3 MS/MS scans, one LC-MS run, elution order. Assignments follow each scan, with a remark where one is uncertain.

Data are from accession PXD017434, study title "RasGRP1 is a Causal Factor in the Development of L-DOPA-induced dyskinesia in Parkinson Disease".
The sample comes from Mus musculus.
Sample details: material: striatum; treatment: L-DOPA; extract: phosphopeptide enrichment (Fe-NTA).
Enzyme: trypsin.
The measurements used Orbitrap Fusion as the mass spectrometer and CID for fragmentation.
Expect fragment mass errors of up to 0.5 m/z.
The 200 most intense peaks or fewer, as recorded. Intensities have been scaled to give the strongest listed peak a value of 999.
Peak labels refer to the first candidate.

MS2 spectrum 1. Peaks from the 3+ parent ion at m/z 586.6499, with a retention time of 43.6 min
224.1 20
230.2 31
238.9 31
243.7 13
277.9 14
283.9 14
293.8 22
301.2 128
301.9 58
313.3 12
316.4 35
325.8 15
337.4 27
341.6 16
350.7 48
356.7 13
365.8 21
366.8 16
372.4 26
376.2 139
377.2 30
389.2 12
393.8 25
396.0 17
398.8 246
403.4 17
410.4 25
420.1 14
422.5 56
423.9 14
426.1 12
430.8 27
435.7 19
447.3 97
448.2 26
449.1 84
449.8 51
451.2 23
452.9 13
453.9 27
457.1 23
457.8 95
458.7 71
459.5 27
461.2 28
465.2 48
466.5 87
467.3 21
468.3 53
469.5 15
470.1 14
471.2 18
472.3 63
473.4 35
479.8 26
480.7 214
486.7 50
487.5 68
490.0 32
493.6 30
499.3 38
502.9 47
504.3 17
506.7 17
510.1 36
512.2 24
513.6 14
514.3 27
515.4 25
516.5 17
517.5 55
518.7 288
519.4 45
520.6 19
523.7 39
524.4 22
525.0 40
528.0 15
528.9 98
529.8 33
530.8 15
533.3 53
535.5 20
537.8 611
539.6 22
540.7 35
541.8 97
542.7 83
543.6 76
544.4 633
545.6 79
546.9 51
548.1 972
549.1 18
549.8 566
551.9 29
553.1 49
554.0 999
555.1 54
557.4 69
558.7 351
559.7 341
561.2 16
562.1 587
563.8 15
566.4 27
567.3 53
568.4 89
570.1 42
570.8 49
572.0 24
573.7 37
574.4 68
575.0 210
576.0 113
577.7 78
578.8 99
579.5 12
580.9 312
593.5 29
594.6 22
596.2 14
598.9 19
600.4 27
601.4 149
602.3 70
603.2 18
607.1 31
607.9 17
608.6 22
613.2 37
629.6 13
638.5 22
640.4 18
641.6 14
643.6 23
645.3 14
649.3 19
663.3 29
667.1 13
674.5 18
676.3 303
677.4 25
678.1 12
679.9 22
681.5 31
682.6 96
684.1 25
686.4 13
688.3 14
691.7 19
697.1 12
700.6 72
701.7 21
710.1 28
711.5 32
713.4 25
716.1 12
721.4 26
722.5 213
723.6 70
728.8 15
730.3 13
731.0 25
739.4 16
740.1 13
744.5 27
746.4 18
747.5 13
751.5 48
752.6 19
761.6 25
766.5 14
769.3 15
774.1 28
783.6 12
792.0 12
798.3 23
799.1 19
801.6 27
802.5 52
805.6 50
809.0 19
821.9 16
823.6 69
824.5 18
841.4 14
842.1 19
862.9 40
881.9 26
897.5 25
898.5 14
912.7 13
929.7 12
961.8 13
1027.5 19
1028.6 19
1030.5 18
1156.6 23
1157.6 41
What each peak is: y1 +K(+229.16) 376.2, y2 +A 447.3, y3 +P 544.4, y4 +S(+79.97) 711.5, y7 2+ +THS 518.7, b3 +(+229.16)-HLL 593.5, b4 +E 722.5, b5 +T 823.6, b6 2+ +H 480.7, b8-H3PO4 2+ 558.7, parent-H3PO4 3+ 554.0, parent-H2O 3+ 580.9, y1 isotope 377.2, y2 isotope 448.2, y3 isotope 545.6, b4 isotope 723.6, b5 isotope 824.5
Candidate: (+229.16)-HLLETHSS(+79.97)PAK(+229.16)
Estimated confidence: 90%
Could also be: (+229.16)-HLLETHS(+79.97)SPAK(+229.16) (10%)
Same sequence; the site is what is uncertain.
Mods: a TMT 6/10/11-plex tag on the N-terminus, phosphorylation on S8 and a TMT 6/10/11-plex tag on K11 | Formula: C69[13C]8H127N18[15N]2O24P | Mass error: -0.0 ppm

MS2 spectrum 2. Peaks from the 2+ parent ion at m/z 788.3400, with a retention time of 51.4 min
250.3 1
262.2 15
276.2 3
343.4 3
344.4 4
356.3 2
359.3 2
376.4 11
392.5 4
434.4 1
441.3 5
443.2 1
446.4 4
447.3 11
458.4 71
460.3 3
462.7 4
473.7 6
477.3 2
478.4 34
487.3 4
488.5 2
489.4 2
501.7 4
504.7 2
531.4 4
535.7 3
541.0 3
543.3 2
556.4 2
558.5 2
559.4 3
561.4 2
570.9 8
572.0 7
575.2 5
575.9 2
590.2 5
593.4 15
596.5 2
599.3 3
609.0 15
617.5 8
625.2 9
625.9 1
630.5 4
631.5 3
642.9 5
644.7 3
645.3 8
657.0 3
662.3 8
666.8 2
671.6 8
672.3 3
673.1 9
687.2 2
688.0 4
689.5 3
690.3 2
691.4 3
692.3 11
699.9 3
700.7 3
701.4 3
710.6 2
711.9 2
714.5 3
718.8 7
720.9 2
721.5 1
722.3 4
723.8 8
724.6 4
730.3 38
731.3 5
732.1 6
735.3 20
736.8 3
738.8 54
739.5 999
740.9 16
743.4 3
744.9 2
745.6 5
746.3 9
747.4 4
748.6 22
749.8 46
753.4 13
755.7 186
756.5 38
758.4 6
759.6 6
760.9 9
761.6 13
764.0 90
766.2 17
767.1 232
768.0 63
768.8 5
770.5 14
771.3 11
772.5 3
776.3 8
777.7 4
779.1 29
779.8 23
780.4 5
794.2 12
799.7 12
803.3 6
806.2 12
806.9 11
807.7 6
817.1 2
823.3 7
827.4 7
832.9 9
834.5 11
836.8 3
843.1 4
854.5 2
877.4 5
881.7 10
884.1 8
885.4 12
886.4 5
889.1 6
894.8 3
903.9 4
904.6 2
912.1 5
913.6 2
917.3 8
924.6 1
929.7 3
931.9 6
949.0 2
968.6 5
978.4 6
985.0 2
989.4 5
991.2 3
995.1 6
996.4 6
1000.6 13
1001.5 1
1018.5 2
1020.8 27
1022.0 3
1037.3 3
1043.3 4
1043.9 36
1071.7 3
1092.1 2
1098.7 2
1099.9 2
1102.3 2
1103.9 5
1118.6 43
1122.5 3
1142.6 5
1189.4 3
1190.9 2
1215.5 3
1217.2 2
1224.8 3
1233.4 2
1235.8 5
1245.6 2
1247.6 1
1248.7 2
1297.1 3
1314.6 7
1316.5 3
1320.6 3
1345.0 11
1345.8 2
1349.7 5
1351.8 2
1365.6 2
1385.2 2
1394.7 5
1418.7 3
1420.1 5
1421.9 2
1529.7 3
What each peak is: y4 478.4, y10 1118.6, b2 +(+229.16)-LD 458.4, y10-H3PO4 1020.8, parent-H3PO4 2+ 739.5, parent-H2O 2+ 779.8
Candidate: (+229.16)-LDGETAS(+79.97)DSESR
Estimated confidence: 55%
Could also be: (+229.16)-LDGET(+79.97)ASDSESR (35%)
Same sequence; the site is what is uncertain.

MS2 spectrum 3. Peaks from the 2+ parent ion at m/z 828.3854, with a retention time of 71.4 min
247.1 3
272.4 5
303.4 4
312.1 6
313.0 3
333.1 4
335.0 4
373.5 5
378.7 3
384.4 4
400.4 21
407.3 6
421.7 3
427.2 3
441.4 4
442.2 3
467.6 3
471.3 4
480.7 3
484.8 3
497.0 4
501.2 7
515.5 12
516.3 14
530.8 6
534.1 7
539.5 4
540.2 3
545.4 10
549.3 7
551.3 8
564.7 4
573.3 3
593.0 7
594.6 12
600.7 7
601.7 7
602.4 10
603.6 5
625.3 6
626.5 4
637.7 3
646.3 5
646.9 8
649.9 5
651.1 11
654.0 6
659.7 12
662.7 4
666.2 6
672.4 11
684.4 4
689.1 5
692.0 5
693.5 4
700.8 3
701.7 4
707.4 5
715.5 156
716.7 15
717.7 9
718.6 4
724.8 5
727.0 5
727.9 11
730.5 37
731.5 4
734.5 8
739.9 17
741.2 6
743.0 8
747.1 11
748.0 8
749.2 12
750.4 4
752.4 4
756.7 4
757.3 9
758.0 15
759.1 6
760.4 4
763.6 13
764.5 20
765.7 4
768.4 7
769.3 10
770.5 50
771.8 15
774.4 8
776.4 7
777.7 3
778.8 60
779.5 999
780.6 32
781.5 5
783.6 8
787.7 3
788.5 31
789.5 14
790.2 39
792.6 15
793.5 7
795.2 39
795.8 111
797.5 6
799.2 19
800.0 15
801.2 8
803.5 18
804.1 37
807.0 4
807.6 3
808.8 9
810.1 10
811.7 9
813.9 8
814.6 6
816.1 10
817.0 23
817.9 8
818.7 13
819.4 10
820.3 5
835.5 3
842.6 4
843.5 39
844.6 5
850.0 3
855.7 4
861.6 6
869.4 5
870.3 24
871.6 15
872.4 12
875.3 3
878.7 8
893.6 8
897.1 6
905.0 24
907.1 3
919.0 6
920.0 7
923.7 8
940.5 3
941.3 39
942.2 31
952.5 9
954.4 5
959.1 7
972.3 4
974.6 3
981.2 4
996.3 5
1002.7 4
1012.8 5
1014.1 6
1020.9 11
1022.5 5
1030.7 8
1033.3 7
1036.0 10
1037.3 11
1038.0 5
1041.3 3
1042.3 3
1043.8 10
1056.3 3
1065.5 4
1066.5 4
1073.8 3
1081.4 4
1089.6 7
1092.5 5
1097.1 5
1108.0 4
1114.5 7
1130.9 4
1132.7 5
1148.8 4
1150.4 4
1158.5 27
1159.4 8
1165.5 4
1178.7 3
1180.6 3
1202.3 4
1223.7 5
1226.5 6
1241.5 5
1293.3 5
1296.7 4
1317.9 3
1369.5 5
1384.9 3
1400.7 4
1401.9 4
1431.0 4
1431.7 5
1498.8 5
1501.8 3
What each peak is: y3 +PQR 400.4, y5 +YS(+79.97) 730.5, y7 +PN 941.3, b4 715.5, y7-H3PO4 843.5, b5-NH3 795.8, b8-H3PO4 1158.5, parent-H3PO4 2+ 779.5, y5 isotope 731.5, y7-H3PO4 isotope 844.6, b8-H3PO4 isotope 1159.4
Candidate: (+229.16)-LQEDPNYS(+79.97)PQR
Estimated confidence: 80%
Could also be: another sequence or form (20%)